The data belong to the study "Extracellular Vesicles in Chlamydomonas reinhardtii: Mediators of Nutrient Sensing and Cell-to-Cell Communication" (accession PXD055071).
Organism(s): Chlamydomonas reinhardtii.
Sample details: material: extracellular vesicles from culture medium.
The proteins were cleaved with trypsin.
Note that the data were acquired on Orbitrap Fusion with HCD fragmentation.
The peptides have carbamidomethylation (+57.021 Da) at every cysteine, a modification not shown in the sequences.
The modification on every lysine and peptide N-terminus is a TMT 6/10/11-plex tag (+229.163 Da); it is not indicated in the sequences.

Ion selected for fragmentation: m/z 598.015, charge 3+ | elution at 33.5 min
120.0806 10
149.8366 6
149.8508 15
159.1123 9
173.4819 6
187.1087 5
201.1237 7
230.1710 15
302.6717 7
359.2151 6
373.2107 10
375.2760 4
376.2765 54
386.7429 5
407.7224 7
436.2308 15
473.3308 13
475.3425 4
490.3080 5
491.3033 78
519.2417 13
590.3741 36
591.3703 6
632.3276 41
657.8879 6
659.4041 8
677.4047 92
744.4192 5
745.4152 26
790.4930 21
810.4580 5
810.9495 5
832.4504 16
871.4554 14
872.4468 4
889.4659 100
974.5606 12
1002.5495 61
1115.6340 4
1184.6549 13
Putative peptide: ECIISGLLSVDK
Chance of being right: 99%
Formula: C73[13C]8H140N16[15N]2O24S; Matched intensity: 81%; Organism: Chlamydomonas reinhardtii
Peak labels:
m/z 159.1123: SV-CO internal
m/z 187.1087: SV internal
m/z 201.1237: IS internal
m/z 230.1710: cleaved tag
m/z 359.2151: b1+
m/z 376.2765: y1+
m/z 386.7429: y5-H2O++
m/z 491.3033: y2+
m/z 519.2417: b2+
m/z 590.3741: y3+
m/z 632.3276: b3+
m/z 677.4047: y4+
m/z 745.4152: b4+
m/z 790.4930: y5+
m/z 832.4504: b5+
m/z 871.4554: b6-H2O+
m/z 889.4659: b6+
m/z 974.5606: a7+
m/z 1002.5495: b7+
m/z 1115.6340: b8+
m/z 1184.6549: b9-H2O+